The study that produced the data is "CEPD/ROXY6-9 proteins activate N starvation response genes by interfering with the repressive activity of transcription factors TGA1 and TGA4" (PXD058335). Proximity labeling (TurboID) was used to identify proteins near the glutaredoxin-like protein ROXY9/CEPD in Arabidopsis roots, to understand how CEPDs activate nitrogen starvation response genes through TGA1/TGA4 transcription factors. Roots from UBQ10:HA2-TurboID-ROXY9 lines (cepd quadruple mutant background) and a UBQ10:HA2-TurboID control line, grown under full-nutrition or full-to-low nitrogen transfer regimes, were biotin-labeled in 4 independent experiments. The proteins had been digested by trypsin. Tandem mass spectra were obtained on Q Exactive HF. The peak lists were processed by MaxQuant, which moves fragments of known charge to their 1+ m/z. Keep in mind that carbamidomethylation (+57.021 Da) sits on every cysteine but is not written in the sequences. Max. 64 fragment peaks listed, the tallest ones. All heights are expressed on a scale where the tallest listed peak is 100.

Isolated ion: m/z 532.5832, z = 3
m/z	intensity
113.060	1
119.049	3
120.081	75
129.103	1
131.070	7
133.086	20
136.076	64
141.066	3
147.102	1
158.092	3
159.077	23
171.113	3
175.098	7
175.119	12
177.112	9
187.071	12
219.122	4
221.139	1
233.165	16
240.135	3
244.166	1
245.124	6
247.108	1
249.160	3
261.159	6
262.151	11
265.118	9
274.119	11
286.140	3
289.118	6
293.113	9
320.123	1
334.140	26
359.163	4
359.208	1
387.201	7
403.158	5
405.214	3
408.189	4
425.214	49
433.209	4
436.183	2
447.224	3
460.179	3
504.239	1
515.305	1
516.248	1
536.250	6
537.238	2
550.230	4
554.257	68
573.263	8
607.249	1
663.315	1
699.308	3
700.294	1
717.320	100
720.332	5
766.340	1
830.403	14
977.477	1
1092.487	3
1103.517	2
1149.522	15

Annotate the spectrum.
717.320 [y5], 120.081 [immonium F], 554.257 [y4], 136.076 [immonium Y], 425.214 [y3], 334.140 [b3], 159.077 [a2], 233.165 [int(FL-CO)], 1149.522 [y9], 830.403 [y6], 175.119 [y1], 187.071 [b2], 262.151 [y2], 265.118 [int(YE-CO)], 293.113 [int(YE)], 245.124 [y2-NH3], 261.159 [int(FL)], 536.250 [y4-H2O], 359.163 [y5++], 408.189 [y3-NH3], 433.209 [int(FLGS[+27.9949])], 447.224 [b4], 286.140 [int(LGS[+27.9949])], 699.308 [y5-H2O], 171.113 [int(LG)], 158.092 [y1-NH3], 320.123 [int(GS[+27.9949]F)], 766.340 [b7], 504.239 [b5], 700.294 [y5-NH3], 977.477 [y7]

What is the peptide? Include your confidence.
* DAFLGS[+27.9949]FLYEYSR (0.85)

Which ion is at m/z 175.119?
Identity of m/z 175.119: y1 - the last residue (R), charge 1+.